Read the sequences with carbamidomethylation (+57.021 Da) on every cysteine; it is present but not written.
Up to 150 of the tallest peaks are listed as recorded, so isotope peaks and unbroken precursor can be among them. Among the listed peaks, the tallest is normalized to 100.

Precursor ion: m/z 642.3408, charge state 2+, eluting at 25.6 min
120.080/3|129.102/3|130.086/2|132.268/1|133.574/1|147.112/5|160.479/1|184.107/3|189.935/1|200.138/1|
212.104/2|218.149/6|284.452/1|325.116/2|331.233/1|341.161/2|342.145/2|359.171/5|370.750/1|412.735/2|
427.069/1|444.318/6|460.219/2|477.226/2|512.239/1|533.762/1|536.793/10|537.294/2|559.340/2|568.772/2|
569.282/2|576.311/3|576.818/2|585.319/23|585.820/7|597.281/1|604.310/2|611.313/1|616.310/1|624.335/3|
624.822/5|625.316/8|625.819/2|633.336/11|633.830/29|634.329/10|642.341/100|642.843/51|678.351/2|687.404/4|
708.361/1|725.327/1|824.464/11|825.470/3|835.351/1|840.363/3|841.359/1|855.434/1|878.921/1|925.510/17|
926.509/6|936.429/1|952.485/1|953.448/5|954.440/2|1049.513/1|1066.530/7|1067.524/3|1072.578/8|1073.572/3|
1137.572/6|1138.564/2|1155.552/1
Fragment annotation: 642.341 is prec^2 | 642.843 is prec^2 M+1 | 633.830 is prec-17^2 | 585.319 is y10^2 | 925.510 is y8 | 633.336 is prec-18^2 | 824.464 is y7 | 634.329 is prec-17^2 M+1 | 536.793 is y9^2 | 1072.578 is y9 | 585.820 is y10^2 M+1 | 1066.530 is b9 | 1137.572 is b10 | 444.318 is y4 | 926.509 is y8 M+1 | 218.149 is y2 | 953.448 is b8 | 147.112 is y1 | 359.171 is b3 | 687.404 is y6 | 840.363 is b7 | 825.470 is y7 M+1 | 1073.572 is y9 M+1 | 129.102 is y1-18 | 576.311 is y10-18^2 | 184.107 is a2 | 120.080 is imm(F) | 1067.524 is b9 M+1 | 537.294 is y9^2 M+1 | 341.161 is b3-18 | 460.219 is b4 | 212.104 is b2 | 559.340 is y5 | 412.735 is y7^2 | 342.145 is b3-17 | 477.226 is b8^2 | 569.282 is b10^2 | 130.086 is y1-17 | 576.818 is y10-18^2 M+1 | 331.233 is y3 | 1049.513 is b9-17 | 841.359 is b7 M+1 | 936.429 is b8-17 | 200.138 is y2-18 | 597.281 is b5
Peptide call: NPFTHQDLLAK (confidence 99%)
PTMs: none
Elemental formula: C58H90N16O17
Mass error: +0.0 ppm
Cleavages seen: 10 of 10
Protein match: Mycothiol S-conjugate amidase (mca4, A0A0D8FSH4)
Location: 150-160
Neutral mass: 1282.667 Da
Order taken from the database: none

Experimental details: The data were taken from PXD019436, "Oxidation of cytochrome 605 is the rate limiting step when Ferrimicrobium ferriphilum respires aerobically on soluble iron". The material is from Ferrimicrobium acidiphilum DSM 19497. Recorded for this sample: strain: DSM 19497; material: cells. Protease: trypsin. The peptide ions were fragmented by HCD; the mass spectrometer was Orbitrap Fusion.